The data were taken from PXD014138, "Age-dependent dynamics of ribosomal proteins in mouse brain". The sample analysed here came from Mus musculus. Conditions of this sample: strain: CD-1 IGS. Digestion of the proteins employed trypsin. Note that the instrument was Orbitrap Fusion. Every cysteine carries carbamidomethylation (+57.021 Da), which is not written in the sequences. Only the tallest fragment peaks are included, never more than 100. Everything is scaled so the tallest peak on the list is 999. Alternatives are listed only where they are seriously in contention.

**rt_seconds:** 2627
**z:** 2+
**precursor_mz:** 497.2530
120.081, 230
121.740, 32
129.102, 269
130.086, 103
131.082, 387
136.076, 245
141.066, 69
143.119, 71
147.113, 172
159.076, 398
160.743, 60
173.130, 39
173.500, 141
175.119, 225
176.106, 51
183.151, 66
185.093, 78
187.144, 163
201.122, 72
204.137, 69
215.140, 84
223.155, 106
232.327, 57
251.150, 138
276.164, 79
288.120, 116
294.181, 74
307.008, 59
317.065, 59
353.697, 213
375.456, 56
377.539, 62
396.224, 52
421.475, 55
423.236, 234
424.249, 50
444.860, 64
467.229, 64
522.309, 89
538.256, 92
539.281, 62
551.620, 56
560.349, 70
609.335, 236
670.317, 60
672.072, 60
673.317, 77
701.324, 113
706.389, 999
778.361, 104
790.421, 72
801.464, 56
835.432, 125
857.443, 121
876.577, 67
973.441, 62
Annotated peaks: y1 (175.119), y2 (276.164), y3 (423.236), y4 (522.309), y5 (609.335), y6 (706.389), y6²⁺ (353.697), y7 (835.432), b2 (159.076), b3 (288.120), b2-H2O (141.066), a2 (131.082), int PS (185.093), immonium F (120.081)
Candidate peptides:
#1 SAEPSVFTR 99%
Chemical formula: C43H68N12O15
Explained intensity: 49%
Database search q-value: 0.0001
Observed mass: 992.491 Da
Order not fixed by the main ion series: S1-A2